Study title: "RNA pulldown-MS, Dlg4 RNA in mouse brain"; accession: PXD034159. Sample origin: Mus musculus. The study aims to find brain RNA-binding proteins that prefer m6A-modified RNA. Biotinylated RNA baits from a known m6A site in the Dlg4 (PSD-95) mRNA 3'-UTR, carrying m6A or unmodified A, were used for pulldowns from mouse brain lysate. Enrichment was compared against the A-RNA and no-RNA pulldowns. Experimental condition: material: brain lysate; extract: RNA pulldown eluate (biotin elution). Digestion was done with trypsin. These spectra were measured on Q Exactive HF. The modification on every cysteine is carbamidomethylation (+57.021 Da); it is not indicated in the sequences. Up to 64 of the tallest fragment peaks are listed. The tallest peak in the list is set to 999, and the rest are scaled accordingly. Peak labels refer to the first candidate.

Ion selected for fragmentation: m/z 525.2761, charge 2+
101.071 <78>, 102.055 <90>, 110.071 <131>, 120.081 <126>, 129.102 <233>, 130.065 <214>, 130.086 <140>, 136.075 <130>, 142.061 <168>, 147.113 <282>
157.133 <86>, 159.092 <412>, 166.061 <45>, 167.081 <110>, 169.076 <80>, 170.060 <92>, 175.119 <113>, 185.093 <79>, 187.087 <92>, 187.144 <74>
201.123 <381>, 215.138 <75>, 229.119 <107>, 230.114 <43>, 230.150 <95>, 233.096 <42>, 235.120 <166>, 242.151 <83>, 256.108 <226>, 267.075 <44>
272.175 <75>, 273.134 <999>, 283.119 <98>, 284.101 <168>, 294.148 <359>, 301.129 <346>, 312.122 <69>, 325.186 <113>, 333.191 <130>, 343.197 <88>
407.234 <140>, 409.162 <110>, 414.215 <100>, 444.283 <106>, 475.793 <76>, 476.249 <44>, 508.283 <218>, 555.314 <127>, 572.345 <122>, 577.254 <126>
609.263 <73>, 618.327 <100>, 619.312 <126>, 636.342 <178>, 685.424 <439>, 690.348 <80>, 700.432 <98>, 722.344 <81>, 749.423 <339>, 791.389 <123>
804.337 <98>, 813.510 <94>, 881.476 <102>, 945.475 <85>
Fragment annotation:
| m/z | ion |
|---|---|
| 101.071 | imm(Q) |
| 129.102 | y1-H2O |
| 130.086 | y1-NH3 |
| 147.113 | y1 |
| 159.092 | imm(W) |
| 187.144 | int(TI-CO) |
| 215.138 | int(TI) |
| 230.114 | int(QT) |
| 230.150 | y2-CH4SO |
| 242.151 | int(IQ) |
| 273.134 | a2 |
| 283.119 | b2-H2O |
| 284.101 | b2-NH3 |
| 294.148 | y2 |
| 301.129 | b2 |
| 325.186 | int(IQT-H2O) |
| 343.197 | int(IQT) |
| 407.234 | y3 |
| 414.215 | b3 |
| 444.283 | y4-CH4SO |
| 508.283 | y4 |
| 572.345 | y5-CH4SO |
| 618.327 | y5-H2O |
| 619.312 | y5-NH3 |
| 636.342 | y5 |
| 685.424 | y6-CH4SO |
| 749.423 | y6 |
Candidate: NWIQTIM(+15.99)K
How sure: 99%
PTMs: oxidation on M7
Chemical formula: C47H76N12O13S
Monoisotopic mass: 1048.5376 Da
Neutral mass: 1048.538 Da
Residues the ladder does not order: N1-W2